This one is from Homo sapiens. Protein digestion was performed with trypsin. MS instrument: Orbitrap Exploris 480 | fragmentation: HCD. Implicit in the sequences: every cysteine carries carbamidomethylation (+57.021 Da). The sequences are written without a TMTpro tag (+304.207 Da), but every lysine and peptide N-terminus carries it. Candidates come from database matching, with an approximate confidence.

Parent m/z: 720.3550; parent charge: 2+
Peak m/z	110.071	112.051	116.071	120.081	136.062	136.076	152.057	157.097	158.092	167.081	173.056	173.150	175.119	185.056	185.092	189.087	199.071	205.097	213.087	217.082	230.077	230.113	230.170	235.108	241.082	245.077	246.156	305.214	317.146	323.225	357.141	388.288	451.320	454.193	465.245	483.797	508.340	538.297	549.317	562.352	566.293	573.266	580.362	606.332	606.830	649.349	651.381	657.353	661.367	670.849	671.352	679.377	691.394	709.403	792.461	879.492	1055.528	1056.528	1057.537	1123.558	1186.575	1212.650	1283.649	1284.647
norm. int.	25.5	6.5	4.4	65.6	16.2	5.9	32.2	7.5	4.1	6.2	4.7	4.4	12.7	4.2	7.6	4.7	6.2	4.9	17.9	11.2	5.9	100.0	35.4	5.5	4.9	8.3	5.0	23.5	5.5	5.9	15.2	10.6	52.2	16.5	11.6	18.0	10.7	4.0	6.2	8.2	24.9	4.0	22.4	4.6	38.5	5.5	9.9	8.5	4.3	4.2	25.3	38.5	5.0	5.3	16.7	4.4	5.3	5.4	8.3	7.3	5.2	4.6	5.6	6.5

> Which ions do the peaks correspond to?
213.087 = y2-NH3, 230.113 = y2, 305.214 = intact tag, 317.146 = y3, 465.245 = b1, 538.297 = a2, 566.293 = b2, 651.381 = a3, 661.367 = b3-H2O, 679.377 = b3, 792.461 = b4, 879.492 = b5, 1123.558 = b7

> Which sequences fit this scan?
1. CTLISEDSPN (confidence 0.99)